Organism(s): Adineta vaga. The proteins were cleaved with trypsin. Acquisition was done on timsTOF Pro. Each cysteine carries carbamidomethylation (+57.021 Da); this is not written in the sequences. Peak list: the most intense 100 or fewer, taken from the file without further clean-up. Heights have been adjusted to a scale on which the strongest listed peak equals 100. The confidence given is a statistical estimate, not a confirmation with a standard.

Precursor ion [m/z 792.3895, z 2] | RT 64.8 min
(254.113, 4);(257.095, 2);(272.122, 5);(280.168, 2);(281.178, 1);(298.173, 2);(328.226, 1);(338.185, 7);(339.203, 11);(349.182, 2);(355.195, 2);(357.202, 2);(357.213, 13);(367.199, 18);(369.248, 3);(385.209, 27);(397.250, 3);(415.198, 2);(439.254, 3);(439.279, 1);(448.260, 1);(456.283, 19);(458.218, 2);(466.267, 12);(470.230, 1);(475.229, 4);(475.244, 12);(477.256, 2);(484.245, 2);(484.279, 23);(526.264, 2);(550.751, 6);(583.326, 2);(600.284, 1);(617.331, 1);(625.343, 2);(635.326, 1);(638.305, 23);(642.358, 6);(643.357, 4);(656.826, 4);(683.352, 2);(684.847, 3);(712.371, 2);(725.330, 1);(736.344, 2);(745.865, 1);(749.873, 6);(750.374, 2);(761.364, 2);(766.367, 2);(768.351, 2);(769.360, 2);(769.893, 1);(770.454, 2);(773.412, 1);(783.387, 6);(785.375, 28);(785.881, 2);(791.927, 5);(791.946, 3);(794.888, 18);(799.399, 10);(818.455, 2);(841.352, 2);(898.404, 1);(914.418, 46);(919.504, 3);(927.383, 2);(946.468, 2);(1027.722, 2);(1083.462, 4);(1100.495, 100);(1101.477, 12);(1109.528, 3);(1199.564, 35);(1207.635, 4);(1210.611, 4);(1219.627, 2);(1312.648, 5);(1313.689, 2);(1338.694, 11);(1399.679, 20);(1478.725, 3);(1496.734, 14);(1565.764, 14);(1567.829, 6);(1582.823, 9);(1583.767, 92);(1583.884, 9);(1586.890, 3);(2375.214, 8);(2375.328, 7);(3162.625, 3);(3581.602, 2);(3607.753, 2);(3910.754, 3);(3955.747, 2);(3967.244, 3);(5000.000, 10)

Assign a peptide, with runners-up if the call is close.
SPSLVWEFYHYR - firm

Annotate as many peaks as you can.
b3-H2O (254.113), b3 (272.122), y2 (338.185), a4 (357.213), b4-H2O (367.199), b4 (385.209), internal VWE (415.198), a5 (456.283), y3-NH3 (458.218), b5-H2O (466.267), y3 (475.244), b5 (484.279), y7^2 (550.751), internal PSLVW (583.326), y8^2 (600.284), y4 (638.305), y9^2 (656.826), internal PSLVWE (712.371), y5-NH3 (768.351), prec-H2O^2 (783.387), y5 (785.375), b7 (799.399), y6 (914.418), b8 (946.468), y7-NH3 (1083.462), y7 (1100.495), b9 (1109.528), y8 (1199.564), y9 (1312.648), y10 (1399.679), y11-H2O (1478.725), y11 (1496.734), prec (1583.767)

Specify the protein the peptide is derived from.
NAD-dependent protein deacylase (EDS130_LOCUS36248, A0A815LHU9, Adineta ricciae), residues 63 to 74 (not unique: other genes encoding it, 3).